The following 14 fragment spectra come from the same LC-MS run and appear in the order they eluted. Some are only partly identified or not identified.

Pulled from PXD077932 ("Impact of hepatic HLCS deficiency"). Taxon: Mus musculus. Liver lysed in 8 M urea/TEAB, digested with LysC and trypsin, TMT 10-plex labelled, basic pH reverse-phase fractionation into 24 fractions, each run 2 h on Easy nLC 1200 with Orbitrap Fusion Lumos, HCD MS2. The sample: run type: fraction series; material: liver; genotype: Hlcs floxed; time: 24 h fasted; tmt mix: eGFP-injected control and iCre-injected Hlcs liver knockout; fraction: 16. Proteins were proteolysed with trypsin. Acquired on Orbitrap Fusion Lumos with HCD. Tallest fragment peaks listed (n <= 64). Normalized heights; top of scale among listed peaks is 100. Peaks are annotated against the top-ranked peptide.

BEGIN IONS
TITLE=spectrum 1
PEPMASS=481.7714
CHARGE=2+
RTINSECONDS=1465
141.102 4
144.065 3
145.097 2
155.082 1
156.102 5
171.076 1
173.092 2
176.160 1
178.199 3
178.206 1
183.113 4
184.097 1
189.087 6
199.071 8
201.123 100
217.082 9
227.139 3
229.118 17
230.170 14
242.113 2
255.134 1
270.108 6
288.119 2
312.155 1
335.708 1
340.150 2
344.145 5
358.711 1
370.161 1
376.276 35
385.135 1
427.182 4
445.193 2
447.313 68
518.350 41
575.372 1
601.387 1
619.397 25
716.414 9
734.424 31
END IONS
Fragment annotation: 145.097 (int TA-28) | 155.082 (int TA-18) | 173.092 (int TA) | 189.087 (int DT-28) | 199.071 (int DT-18) | 201.123 (a2) | 217.082 (int DT) | 229.118 (b2) | 230.170 (whole tag) | 270.108 (int DTA-18) | 288.119 (int DTA) | 344.145 (b3) | 358.711 (y5-18^2) | 376.276 (y1) | 427.182 (b4-18) | 445.193 (b4) | 447.313 (y2) | 518.350 (y3) | 601.387 (y4-18) | 619.397 (y4) | 716.414 (y5-18) | 734.424 (y5)
First choice: DIDTAAK[TMT6plex], 98%

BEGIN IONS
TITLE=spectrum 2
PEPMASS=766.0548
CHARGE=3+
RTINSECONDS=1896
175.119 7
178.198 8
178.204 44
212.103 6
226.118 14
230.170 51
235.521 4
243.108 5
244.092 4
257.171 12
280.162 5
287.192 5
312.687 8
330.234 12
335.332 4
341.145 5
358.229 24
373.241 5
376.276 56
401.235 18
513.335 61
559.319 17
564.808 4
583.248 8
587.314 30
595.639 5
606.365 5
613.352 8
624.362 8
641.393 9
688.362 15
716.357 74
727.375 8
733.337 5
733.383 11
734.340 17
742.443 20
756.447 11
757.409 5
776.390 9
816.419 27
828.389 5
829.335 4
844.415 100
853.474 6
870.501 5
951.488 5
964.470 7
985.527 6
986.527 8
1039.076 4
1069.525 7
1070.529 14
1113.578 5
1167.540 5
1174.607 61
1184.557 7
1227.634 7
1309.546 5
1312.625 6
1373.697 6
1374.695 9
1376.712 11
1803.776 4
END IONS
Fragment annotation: 226.118 (int QP) | 230.170 (whole tag) | 243.108 (int QN) | 244.092 (int QN[Deamidated]) | 257.171 (y2^2) | 287.192 (b1) | 312.687 (y3-17^2) | 373.241 (a2) | 376.276 (y1) | 401.235 (b2) | 513.335 (y2) | 559.319 (a3) | 583.248 (int PQNQN[Deamidated]) | 587.314 (b3) | 624.362 (y3-17) | 641.393 (y3) | 688.362 (a4) | 716.357 (b4) | 742.443 (y4) | 816.419 (a5) | 844.415 (b5) | 853.474 (y5-17) | 870.501 (y5) | 985.527 (y6) | 1069.525 (b7) | 1113.578 (y7) | 1227.634 (y8)
First choice: [TMT6plex]-GNWEQPQNQN[Deamidated]QTQHK[TMT6plex], 70%; alternatively [TMT6plex]-GNWEQPQN[Deamidated]QNQTQHK[TMT6plex], 25%
Too few site-determining ions to place the modification firmly.

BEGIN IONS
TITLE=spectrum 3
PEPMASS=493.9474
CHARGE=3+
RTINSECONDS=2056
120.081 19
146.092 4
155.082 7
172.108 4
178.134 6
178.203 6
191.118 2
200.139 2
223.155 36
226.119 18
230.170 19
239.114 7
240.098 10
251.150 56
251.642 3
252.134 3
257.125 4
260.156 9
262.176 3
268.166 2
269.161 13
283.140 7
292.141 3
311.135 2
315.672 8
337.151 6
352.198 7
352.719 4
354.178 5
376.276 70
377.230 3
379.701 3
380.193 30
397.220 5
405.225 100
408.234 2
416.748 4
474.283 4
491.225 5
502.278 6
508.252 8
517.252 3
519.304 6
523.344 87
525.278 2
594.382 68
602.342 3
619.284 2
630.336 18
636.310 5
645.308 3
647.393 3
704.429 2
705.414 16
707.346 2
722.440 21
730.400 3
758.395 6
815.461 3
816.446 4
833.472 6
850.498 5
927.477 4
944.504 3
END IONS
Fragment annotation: 120.081 (Imm-F) | 155.082 (int PG) | 223.155 (a2) | 226.119 (int PQ) | 230.170 (whole tag) | 251.150 (b2) | 251.642 (b5^2) | 252.134 (int PGP) | 257.125 (int QQ) | 262.176 (y2^2) | 268.166 (int LPG) | 283.140 (int GPQ) | 315.672 (b6^2) | 354.178 (int PQQ) | 376.276 (y1) | 377.230 (a4) | 379.701 (b7^2) | 380.193 (int PGPQ) | 405.225 (b4) | 474.283 (a5) | 502.278 (b5) | 508.252 (int PGPQQ) | 523.344 (y2) | 594.382 (y3) | 602.342 (a6) | 630.336 (b6) | 636.310 (int PGPQQQ) | 704.429 (y4-18) | 705.414 (y4-17) | 722.440 (y4) | 730.400 (a7) | 758.395 (b7) | 833.472 (y5-17) | 850.498 (y5)
First choice: HLPGPQQQAFK[TMT6plex], 99%

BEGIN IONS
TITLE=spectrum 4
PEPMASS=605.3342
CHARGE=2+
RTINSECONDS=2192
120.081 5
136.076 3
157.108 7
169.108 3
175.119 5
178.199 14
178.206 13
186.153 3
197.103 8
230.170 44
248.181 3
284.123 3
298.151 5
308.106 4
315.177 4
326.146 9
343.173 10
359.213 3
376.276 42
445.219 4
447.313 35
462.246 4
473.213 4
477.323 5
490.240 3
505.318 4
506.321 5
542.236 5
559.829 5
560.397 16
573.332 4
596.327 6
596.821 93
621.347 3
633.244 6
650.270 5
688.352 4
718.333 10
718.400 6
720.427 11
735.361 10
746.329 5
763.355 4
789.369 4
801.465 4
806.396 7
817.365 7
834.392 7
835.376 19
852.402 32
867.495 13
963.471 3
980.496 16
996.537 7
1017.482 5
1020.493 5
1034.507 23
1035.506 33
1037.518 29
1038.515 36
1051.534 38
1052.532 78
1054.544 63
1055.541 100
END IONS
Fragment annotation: 120.081 (Imm-F) | 197.103 (b2-17) | 230.170 (whole tag) | 315.177 (a3) | 326.146 (b3-17) | 343.173 (b3) | 376.276 (y1) | 447.313 (y2) | 462.246 (a4) | 473.213 (b4-17) | 490.240 (b4) | 560.397 (y3) | 596.327 (parent-18^2) | 596.821 (parent-17^2) | 633.244 (b5-17) | 650.270 (b5) | 720.427 (y4) | 735.361 (a6) | 746.329 (b6-17) | 763.355 (b6) | 806.396 (a7) | 817.365 (b7-17) | 834.392 (b7) | 867.495 (y5) | 996.537 (y6)
First choice: RGEFC[Carbamidomethyl]IAK[TMT6plex], 99%

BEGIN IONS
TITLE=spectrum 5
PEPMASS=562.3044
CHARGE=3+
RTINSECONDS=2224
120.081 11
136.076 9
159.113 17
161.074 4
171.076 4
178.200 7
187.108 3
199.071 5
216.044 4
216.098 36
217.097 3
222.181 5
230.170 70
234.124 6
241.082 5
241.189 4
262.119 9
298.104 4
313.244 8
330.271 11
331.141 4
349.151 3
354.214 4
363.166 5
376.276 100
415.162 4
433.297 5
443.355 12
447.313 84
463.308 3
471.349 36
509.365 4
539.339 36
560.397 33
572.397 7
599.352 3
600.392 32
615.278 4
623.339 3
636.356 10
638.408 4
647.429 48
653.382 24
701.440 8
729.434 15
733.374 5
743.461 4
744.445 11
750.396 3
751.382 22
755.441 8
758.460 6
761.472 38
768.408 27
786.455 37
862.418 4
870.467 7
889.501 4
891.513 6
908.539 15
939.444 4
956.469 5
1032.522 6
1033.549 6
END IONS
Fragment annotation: 136.076 (Imm-Y) | 230.170 (whole tag) | 330.271 (a1) | 376.276 (y1) | 443.355 (a2) | 471.349 (b2) | 539.339 (y2) | 572.397 (a3) | 600.392 (b3) | 636.356 (y3-17) | 653.382 (y3) | 701.440 (a4) | 729.434 (b4) | 750.396 (y4-18) | 751.382 (y4-17) | 758.460 (a5) | 768.408 (y4) | 786.455 (b5) | 939.444 (y6-17) | 956.469 (y6) | 1032.522 (b7)
First choice: K[TMT6plex]LEEGMDNYK[TMT6plex], 95%

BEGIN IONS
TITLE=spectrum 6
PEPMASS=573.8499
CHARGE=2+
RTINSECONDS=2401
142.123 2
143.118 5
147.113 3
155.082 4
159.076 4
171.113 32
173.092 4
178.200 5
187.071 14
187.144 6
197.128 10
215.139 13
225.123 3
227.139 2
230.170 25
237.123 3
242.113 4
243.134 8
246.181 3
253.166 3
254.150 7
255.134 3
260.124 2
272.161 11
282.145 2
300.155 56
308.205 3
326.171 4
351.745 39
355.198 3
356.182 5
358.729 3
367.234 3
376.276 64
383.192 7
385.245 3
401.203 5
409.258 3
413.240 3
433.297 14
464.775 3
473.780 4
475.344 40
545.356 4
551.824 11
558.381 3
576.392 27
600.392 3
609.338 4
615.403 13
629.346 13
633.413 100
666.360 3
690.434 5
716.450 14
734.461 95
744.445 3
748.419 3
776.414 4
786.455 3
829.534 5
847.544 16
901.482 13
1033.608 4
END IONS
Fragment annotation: 143.118 (a2) | 159.076 (int TG) | 171.113 (b2) | 187.071 (int GE) | 187.144 (int LT-28) | 197.128 (int LT-18) | 215.139 (int LT) | 225.123 (int EL-18) | 230.170 (whole tag) | 242.113 (int TGT-18) | 243.134 (int EL) | 260.124 (int TGT) | 272.161 (a3) | 282.145 (b3-18) | 300.155 (b3) | 308.205 (y4-18^2) | 358.729 (y5-18^2) | 376.276 (y1) | 385.245 (a4) | 401.203 (int GELT) | 413.240 (b4) | 475.344 (y2) | 558.381 (y3-18) | 576.392 (y3) | 615.403 (y4-18) | 633.413 (y4) | 716.450 (y5-18) | 734.461 (y5) | 829.534 (y6-18) | 847.544 (y6) | 1033.608 (y8)
First choice: LGELTGTVK[TMT6plex], 99%

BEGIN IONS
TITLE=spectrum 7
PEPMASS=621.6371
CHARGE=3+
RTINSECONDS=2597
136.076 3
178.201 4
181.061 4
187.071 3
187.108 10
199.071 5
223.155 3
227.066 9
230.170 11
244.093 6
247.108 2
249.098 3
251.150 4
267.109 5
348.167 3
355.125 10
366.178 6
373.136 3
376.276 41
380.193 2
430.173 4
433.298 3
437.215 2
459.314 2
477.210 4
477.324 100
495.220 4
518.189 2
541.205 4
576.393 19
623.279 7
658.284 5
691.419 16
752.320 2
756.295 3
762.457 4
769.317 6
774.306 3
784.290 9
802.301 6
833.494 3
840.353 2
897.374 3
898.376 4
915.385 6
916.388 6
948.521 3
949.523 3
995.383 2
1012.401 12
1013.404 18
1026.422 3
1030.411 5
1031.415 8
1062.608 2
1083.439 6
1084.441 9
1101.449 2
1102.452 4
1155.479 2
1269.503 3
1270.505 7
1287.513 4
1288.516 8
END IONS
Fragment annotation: 136.076 (Imm-Y) | 187.071 (int DA) | 223.155 (int HL-28) | 227.066 (b2-18) | 230.170 (whole tag) | 244.093 (int DQ) | 249.098 (int EH-18) | 251.150 (int HL) | 267.109 (int EH) | 355.125 (b3-18) | 366.178 (int HLD) | 373.136 (b3) | 376.276 (y1) | 380.193 (int EHL) | 430.173 (int YEH) | 437.215 (int HLDA) | 459.314 (y2-18) | 477.324 (y2) | 495.220 (int EHLD) | 518.189 (b4-18) | 576.393 (y3) | 691.419 (y4) | 762.457 (y5) | 774.306 (a6) | 784.290 (b6-18) | 802.301 (b6) | 833.494 (y6) | 897.374 (b7-18) | 915.385 (b7) | 916.388 (b7 iso1) | 948.521 (y7) | 949.523 (y7 iso1) | 1012.401 (b8-18) | 1030.411 (b8) | 1083.439 (b9-18) | 1101.449 (b9) | 1269.503 (b11-18) | 1287.513 (b11)
First choice: EDQYEHLDAADVTK[TMT6plex], 99%

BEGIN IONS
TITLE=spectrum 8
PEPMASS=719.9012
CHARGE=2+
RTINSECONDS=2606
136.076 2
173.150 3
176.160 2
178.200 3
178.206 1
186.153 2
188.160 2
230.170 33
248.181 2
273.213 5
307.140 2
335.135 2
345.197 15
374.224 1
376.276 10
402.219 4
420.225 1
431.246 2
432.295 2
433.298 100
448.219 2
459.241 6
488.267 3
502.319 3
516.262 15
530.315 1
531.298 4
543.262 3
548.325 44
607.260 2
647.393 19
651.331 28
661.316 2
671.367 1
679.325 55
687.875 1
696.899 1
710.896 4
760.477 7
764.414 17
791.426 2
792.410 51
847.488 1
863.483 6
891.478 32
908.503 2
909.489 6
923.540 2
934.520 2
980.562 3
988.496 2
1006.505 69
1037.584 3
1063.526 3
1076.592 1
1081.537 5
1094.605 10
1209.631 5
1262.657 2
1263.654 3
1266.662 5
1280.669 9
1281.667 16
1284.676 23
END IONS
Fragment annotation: 136.076 (Imm-Y) | 230.170 (whole tag) | 335.135 (int GGGY) | 345.197 (b1) | 374.224 (a2) | 376.276 (y1) | 402.219 (b2) | 431.246 (a3) | 433.298 (y2) | 459.241 (b3) | 488.267 (a4) | 516.262 (b4) | 530.315 (y3-18) | 531.298 (y3-17) | 548.325 (y3) | 647.393 (y4) | 651.331 (a5) | 661.316 (b5-18) | 679.325 (b5) | 710.896 (parent-18^2) | 760.477 (y5) | 764.414 (a6) | 792.410 (b6) | 863.483 (a7) | 891.478 (b7) | 923.540 (y6) | 980.562 (y7) | 988.496 (b8-18) | 1006.505 (b8) | 1037.584 (y8) | 1063.526 (b9) | 1094.605 (y9)
First choice: [TMT6plex]-DGGGYIVN[Deamidated]GK[TMT6plex], 99%

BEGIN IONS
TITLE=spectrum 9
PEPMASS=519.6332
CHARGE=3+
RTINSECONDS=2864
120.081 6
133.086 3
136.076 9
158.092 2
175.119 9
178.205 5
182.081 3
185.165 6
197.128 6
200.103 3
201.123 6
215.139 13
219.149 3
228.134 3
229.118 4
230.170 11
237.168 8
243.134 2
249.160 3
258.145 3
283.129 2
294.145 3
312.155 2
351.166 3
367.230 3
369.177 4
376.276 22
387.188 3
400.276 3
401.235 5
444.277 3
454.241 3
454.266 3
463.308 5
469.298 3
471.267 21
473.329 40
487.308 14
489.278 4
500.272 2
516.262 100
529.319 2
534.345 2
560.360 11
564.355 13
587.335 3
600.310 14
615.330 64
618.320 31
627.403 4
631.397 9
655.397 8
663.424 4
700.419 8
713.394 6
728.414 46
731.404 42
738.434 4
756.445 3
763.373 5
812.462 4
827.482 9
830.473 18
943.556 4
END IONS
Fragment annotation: 215.139 (a2) | 230.170 (whole tag) | 237.168 (y2^2) | 243.134 (b2) | 312.155 (b3-18) | 369.177 (b4-18) | 376.276 (y1) | 387.188 (b4) | 473.329 (y2) | 500.272 (b5) | 529.319 (y8^2) | 560.360 (y3) | 631.397 (y4)
First choice: EISGIINAQASPK[TMT6plex], 99%

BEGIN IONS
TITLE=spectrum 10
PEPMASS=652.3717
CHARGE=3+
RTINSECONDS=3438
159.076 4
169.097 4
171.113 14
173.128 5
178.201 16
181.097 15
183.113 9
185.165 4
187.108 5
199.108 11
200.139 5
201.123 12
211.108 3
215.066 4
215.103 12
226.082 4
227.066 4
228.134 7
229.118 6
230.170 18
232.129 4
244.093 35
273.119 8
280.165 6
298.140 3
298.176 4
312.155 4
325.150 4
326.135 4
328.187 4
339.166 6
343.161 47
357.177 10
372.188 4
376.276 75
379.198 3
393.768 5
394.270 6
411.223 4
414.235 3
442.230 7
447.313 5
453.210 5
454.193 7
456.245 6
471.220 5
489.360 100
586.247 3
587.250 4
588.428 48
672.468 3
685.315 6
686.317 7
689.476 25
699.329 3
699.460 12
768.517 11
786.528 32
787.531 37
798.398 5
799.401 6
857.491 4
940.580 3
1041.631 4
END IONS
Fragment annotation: 159.076 (int TG) | 171.113 (int PT-28) | 173.128 (int VT-28) | 181.097 (int PT-18) | 183.113 (int VT-18) | 187.108 (a2) | 199.108 (int PT) | 200.139 (int QV-28) | 201.123 (int VT) | 215.103 (b2) | 228.134 (int QV) | 229.118 (int DI) | 230.170 (whole tag) | 244.093 (int DQ) | 273.119 (int TGN) | 280.165 (int PTV-18) | 298.176 (int PTV) | 325.150 (b3-18) | 326.135 (b3-17) | 328.187 (int DIV) | 343.161 (b3) | 357.177 (int QDI) | 372.188 (int VTGN) | 376.276 (y1) | 393.768 (y5^2) | 414.235 (a4) | 442.230 (b4) | 456.245 (int VQDI) | 471.220 (int DQVQ) | 489.360 (y2) | 588.428 (y3) | 685.315 (b6) | 689.476 (y4) | 768.517 (y5-18) | 786.528 (y5) | 798.398 (b7) | 799.401 (b7 iso1)
First choice: VDQVQDIVTGNPTVIK[TMT6plex], 99%

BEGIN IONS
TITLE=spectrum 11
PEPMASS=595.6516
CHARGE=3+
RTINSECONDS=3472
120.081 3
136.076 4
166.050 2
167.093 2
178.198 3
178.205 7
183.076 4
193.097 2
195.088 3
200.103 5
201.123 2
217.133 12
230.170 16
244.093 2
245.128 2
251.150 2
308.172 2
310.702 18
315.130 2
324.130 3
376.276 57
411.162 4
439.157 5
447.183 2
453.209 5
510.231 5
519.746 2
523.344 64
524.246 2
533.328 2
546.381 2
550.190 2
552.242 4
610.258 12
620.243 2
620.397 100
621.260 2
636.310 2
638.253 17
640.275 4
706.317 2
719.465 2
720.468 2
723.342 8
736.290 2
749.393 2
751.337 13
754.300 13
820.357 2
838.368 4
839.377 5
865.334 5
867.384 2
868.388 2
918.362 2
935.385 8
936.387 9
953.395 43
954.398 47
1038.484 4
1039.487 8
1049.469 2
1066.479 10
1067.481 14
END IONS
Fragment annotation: 120.081 (Imm-F) | 167.093 (int GH-28) | 183.076 (b2-17) | 195.088 (int GH) | 200.103 (b2) | 201.123 (int LS) | 217.133 (int PF-28) | 230.170 (whole tag) | 244.093 (int QD) | 245.128 (int PF) | 251.150 (int HL) | 308.172 (int GHL) | 310.702 (y3^2) | 315.130 (b3) | 324.130 (int EGH) | 376.276 (y1) | 439.157 (int DEGH) | 453.209 (int HLSD) | 523.344 (y2) | 610.258 (a6) | 620.243 (b6-18) | 620.397 (y3) | 638.253 (b6) | 719.465 (y4) | 723.342 (a7) | 751.337 (b7) | 820.357 (b8-18) | 838.368 (b8) | 935.385 (b9-18) | 936.387 (b9-18 iso1) | 953.395 (b9) | 954.398 (b9 iso1) | 1038.484 (a10) | 1066.479 (b10) | 1067.481 (b10 iso1)
First choice: AQDEGHLSDIVPFK[TMT6plex], 99%

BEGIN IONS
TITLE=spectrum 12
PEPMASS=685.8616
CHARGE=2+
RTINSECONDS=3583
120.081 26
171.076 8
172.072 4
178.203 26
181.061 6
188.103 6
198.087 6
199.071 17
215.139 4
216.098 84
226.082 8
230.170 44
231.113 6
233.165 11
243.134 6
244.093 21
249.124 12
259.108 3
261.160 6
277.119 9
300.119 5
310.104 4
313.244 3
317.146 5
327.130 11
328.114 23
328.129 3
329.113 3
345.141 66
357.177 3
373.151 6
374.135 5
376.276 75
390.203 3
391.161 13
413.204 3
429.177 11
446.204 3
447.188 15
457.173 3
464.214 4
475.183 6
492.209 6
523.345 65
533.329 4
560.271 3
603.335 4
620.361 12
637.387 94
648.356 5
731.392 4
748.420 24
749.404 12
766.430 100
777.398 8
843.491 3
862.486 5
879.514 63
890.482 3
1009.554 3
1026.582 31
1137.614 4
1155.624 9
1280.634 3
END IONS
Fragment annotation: 120.081 (Imm-F) | 188.103 (a2) | 198.087 (b2-18) | 199.071 (b2-17) | 215.139 (int LE-28) | 216.098 (b2) | 226.082 (int NE-18) | 230.170 (whole tag) | 233.165 (int FL-28) | 243.134 (int LE) | 244.093 (int NE) | 249.124 (int EF-28) | 259.108 (int EF-18) | 261.160 (int FL) | 277.119 (int EF) | 317.146 (a3) | 327.130 (b3-18) | 328.114 (b3-17) | 345.141 (b3) | 357.177 (int LEN) | 373.151 (int NEF-18) | 376.276 (y1) | 390.203 (int EFL) | 391.161 (int NEF) | 464.214 (a4) | 475.183 (b4-17) | 492.209 (b4) | 523.345 (y2) | 620.361 (y3-17) | 637.387 (y3) | 748.420 (y4-18) | 749.404 (y4-17) | 766.430 (y4) | 862.486 (y5-17) | 879.514 (y5) | 1009.554 (y6-17) | 1026.582 (y6) | 1137.614 (y7-18) | 1155.624 (y7)
First choice: TNEFLENFK[TMT6plex], 99%

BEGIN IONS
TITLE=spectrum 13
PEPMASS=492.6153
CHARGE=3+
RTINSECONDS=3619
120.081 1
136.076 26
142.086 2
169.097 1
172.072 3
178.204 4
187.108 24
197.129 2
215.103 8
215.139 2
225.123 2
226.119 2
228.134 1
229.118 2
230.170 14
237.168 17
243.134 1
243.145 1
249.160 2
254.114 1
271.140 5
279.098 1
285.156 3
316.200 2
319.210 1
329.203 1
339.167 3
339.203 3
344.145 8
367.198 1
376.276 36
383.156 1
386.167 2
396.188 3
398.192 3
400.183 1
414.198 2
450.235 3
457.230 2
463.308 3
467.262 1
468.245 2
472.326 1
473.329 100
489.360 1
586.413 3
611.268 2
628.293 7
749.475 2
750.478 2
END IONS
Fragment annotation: 136.076 (Imm-Y) | 172.072 (int NG) | 187.108 (a2) | 215.103 (b2) | 215.139 (int EL-28) | 225.123 (int EL-18) | 228.134 (int LN) | 229.118 (int VE) | 230.170 (whole tag) | 237.168 (y2^2) | 243.134 (int EL) | 271.140 (int NGV) | 285.156 (int LNG) | 344.145 (b3) | 376.276 (y1) | 414.198 (int ELNG) | 457.230 (b4) | 473.329 (y2) | 586.413 (y3) | 611.268 (b6-17) | 628.293 (b6) | 749.475 (y4)
First choice: DVELNGVYIPK[TMT6plex], 99%

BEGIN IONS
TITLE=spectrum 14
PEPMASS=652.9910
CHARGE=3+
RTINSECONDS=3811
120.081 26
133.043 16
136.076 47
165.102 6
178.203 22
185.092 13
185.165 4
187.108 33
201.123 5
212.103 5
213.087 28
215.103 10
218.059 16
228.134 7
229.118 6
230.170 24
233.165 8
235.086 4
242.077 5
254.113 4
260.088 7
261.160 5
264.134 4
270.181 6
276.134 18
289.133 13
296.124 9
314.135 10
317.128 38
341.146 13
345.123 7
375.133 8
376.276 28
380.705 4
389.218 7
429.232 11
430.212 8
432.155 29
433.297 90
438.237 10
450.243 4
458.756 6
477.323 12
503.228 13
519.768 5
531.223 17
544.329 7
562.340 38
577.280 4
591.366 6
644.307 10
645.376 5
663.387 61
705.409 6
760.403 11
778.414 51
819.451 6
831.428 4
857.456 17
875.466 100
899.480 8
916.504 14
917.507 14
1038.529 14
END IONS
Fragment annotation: 120.081 (Imm-F) | 133.043 (Imm-C(cam)) | 136.076 (Imm-Y) | 185.092 (int PD-28) | 187.108 (a2) | 213.087 (int PD) | 215.103 (b2) | 218.059 (int C[Carbamidomethyl]G) | 230.170 (whole tag) | 233.165 (int LF-28) | 261.160 (int LF) | 270.181 (int GVL) | 276.134 (int FQ) | 296.124 (int PDT-18) | 314.135 (int PDT) | 317.128 (int VC[Carbamidomethyl]G) | 375.133 (b3) | 376.276 (y1) | 380.705 (y5-18^2) | 389.218 (int LFQ) | 429.232 (y6-18^2) | 430.212 (int C[Carbamidomethyl]GVL) | 432.155 (b4) | 433.297 (y2) | 438.237 (y6^2) | 503.228 (a5) | 519.768 (y7^2) | 531.223 (b5) | 544.329 (y3-18) | 562.340 (y3) | 644.307 (b6) | 645.376 (y4-18) | 663.387 (y4) | 760.403 (y5-18) | 778.414 (y5) | 857.456 (y6-18) | 875.466 (y6) | 1038.529 (y7)
First choice: DVC[Carbamidomethyl]GVLFQYPDTEGK[TMT6plex], 99%